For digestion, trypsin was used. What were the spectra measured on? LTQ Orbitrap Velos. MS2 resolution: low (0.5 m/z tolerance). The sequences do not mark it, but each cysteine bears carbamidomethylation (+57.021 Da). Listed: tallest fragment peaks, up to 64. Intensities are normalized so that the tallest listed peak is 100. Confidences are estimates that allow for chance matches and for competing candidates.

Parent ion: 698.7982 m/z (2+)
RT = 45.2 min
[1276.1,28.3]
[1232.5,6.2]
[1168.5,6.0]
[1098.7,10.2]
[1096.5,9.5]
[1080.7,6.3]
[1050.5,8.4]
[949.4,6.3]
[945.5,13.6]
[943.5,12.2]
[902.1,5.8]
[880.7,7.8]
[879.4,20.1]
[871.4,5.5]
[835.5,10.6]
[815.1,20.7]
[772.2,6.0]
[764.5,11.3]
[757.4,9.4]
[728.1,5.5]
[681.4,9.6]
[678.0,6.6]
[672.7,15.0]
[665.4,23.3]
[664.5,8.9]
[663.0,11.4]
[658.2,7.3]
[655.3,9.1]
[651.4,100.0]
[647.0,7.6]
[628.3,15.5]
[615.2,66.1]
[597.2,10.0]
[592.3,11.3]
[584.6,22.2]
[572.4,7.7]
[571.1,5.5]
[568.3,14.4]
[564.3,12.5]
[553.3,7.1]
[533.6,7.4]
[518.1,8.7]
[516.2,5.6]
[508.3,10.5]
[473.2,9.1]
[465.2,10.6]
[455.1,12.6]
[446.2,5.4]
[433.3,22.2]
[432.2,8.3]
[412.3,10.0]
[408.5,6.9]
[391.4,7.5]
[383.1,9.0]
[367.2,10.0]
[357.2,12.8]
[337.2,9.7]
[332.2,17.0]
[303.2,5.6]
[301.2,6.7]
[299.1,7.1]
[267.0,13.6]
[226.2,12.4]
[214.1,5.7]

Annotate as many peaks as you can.
433.3  y(4)
564.3  y(5)
651.4  y(6)
764.5  y(7)
879.4  y(8)
1050.5  y(10)
518.1  b(5)
301.2  y(3)-H2O
615.2  b(6)-H2O
1232.5  b(12)-H2O

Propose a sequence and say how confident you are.
EGCGNDISMNTAK [99%]

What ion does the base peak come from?
Identity of m/z 651.4: y(6) - the last 6 residues (SMNTAK), charge 1+.